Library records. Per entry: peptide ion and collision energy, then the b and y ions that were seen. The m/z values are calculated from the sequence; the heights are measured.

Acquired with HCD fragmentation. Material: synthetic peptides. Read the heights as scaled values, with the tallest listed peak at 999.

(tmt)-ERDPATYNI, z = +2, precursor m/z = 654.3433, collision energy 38
132.1019;125 y1,
246.1448;343 y2,
359.2128;94 b1,
364.2004;62 b4 2+,
399.7190;156 b5 2+,
409.2082;62 y3,
450.2429;468 b6 2+,
510.2558;62 y4,
515.3139;156 b2,
531.7745;562 b7 2+,
588.7960;999 b8 2+,
630.3409;812 b3,
678.3457;187 y6,
798.4307;125 b5,
899.4784;187 b6,
949.4738;94 y8,
1062.5417;156 b7,
1176.5847;125 b8

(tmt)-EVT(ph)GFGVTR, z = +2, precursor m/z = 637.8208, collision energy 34
175.1190;629 y1,
276.1666;120 y2,
359.2128;519 b1,
375.2350;40 y3,
432.2565;240 y4,
458.2812;260 b2,
579.3250;140 y5,
636.3464;999 y6,
843.3851;40 b5,
1100.5227;40 b8

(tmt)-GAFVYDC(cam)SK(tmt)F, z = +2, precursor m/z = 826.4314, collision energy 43
287.1917;559 b1,
358.2288;999 b2,
505.2972;899 b3,
523.3442;120 y2,
604.3656;320 b4,
610.3762;90 y3,
767.4290;50 b5,
770.4068;120 y4,
882.4559;150 b6,
885.4338;40 y5,
1048.4971;30 y6,
1147.5656;30 y7

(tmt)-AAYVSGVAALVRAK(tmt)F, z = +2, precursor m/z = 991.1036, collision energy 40
301.2073;819 b1,
372.2444;919 b2,
523.3442;140 y2,
535.3077;999 b3,
594.3813;160 y3,
634.3762;360 b4,
721.4082;190 b5,
778.4297;210 b6,
877.4981;110 b7,
948.5352;130 b8,
1019.5723;100 b9,
1104.7091;160 y8,
1260.7990;210 y10,
1347.8309;470 y11,
1446.8994;220 y12,
1680.9999;110 y14

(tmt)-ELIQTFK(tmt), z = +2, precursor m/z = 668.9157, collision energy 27
359.2128;999 b1,
376.2757;549 y1,
472.2969;949 b2,
523.3442;400 y2,
585.3809;999 b3,
624.3918;699 y3,
713.4395;500 b4,
752.4504;899 y4,
814.4872;300 b5,
865.5345;549 y5,
961.5556;150 b6,
978.6185;450 y6